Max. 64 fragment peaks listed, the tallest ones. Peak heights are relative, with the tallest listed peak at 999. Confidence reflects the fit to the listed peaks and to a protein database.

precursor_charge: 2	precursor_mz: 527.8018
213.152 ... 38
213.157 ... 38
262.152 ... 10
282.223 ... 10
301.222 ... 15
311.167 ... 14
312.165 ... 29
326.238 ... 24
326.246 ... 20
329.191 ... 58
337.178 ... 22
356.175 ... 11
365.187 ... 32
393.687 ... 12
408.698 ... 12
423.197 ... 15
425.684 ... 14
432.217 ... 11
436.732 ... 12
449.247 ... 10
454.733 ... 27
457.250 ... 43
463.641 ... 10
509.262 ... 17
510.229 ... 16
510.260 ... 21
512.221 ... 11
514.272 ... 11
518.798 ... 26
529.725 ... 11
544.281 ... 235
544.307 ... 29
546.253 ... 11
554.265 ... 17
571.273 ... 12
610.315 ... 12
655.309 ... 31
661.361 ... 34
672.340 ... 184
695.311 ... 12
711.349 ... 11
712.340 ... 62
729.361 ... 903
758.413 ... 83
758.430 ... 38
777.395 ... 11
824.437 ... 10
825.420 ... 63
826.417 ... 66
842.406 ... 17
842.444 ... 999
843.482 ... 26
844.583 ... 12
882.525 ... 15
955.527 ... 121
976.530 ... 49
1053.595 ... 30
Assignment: VLLGQSQGPR
How sure: 99%
PTMs: none; Elemental formula: C45H79N15O14; Calculated monoisotopic mass: 1053.5931 Da; Error: -3.8 ppm; Bond coverage: 7 of 9; Protein match: Lysine--tRNA ligase (lysS, B8GXH3); Residues: 521-530; Species: Caulobacter vibrioides; Cleavage: one end was not made by the enzyme; Residues whose order the peaks leave open: G8-R10
Peak assignments: 213.157 (b2), 312.165 (y3-17), 326.246 (b3), 329.191 (y3), 356.175 (y7-18^2), 365.187 (y7^2), 457.250 (y4), 518.798 (precursor-18^2), 544.281 (y5), 655.309 (y6-17), 672.340 (y6), 711.349 (y7-18), 712.340 (y7-17), 729.361 (y7), 824.437 (y8-18), 825.420 (y8-17), 826.417 (y8-17 M+1), 842.444 (y8), 955.527 (y9)

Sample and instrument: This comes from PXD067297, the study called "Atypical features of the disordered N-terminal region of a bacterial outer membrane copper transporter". The sample analysed here came from Caulobacter vibrioides NA1000. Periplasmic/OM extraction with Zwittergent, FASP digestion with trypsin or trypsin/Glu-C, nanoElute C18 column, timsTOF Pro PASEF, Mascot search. The sample: strain: NA1000; medium: PYE. Digest: trypsin. The mass spectrometer was timsTOF Pro.